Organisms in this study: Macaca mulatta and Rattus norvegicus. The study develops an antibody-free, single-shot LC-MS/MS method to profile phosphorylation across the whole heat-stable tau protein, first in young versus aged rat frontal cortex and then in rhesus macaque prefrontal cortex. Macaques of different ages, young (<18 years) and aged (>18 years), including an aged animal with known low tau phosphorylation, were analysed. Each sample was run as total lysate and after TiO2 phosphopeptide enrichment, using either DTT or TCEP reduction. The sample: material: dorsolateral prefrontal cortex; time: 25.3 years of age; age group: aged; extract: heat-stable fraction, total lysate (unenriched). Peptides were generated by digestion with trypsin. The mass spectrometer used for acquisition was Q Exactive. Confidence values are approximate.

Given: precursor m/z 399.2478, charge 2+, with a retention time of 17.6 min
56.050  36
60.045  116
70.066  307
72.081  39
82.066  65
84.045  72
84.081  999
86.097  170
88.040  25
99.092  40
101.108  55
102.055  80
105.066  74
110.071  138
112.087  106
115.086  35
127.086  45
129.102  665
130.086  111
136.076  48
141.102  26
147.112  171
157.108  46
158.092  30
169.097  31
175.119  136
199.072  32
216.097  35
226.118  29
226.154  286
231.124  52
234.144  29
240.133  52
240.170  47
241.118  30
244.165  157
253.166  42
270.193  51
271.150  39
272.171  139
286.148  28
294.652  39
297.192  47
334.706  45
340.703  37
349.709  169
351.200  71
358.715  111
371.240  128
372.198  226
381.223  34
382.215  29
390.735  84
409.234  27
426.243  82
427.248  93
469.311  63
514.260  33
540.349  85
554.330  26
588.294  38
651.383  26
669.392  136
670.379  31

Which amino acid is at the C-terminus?
Lysine, written K.

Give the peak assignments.
70.066: Imm-P
84.045: Imm-E-H2O
84.081: Imm-K-NH3
101.108: a1
102.055: Imm-E
129.102: y1-H2O
130.086: y1-NH3
147.112: y1
226.154: y2-H2O
240.133: b2-H2O
241.118: b2-NH3
244.165: y2
297.192: APK internal
390.735: parent-NH3++
469.311: y4
540.349: y5
554.330: b5
651.383: b6
669.392: y6

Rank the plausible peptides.
KEAPKPK
Estimated confidence: 99%